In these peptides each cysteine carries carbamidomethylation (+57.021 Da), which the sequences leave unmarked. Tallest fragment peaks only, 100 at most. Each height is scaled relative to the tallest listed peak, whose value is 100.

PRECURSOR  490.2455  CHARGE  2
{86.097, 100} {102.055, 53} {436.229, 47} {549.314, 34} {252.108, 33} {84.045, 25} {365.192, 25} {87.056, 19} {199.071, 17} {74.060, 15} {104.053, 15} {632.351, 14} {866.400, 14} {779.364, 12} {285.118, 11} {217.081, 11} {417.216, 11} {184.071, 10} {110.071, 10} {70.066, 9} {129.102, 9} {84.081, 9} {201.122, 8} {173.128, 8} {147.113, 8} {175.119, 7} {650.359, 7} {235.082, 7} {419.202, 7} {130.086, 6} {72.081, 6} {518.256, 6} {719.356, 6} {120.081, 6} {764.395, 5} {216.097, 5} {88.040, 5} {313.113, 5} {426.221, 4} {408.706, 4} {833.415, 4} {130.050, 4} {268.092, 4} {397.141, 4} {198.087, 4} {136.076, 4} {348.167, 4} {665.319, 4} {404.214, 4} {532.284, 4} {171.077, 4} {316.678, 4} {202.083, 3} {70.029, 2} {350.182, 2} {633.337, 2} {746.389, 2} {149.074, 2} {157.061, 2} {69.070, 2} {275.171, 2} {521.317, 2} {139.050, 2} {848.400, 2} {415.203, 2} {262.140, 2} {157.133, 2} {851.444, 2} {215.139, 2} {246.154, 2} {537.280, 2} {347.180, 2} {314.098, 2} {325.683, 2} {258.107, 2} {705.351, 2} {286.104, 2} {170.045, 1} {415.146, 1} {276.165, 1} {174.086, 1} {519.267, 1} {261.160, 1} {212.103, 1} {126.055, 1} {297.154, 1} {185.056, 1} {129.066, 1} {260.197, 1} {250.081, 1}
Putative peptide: ISNFNAADK - 99%
Modifications: none
Elemental formula: C42H66N12O15
Precursor error: -0.6 ppm
Intensity explained: 31%
Backbone bonds with an ion: 7 of 8
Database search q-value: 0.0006
From protein: Ancient ubiquitous protein 1 (NEZAVI_LOCUS13478, A0A9P0HPP5)
Location: 257-265
Protein's organism: Nezara viridula
Observed mass: 978.476 Da
Peak assignments: immonium K-NH3 (84.081) | immonium L/I (86.097) | immonium N (87.056) | immonium D (88.040) | immonium F (120.081) | y1-H2O (129.102) | y1-NH3 (130.086) | y1 (147.113) | a2 (173.128) | b2 (201.122) | AAD internal (258.107) | y2 (262.140) | b3-H2O (297.154) | y4 (404.214) | y5 (518.256) | y6 (665.319) | y7 (779.364) | y8-H2O (848.400) | y8 (866.400)

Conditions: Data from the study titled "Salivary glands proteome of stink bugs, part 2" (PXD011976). The material is from Nezara viridula. Salivary gland proteomes of two phytophagous stink bugs, the invasive brown marmorated stink bug and the native southern green stink bug, were characterised by LC-MS/MS to compare salivary protein functions relevant to plant-insect interactions. This part of the dataset holds the southern green stink bug sample. Sample conditions: material: salivary glands; sex and stage: mature female; extract: soluble protein extract, trypsin digest. The proteins were cleaved with trypsin. The instrument was Q Exactive Plus.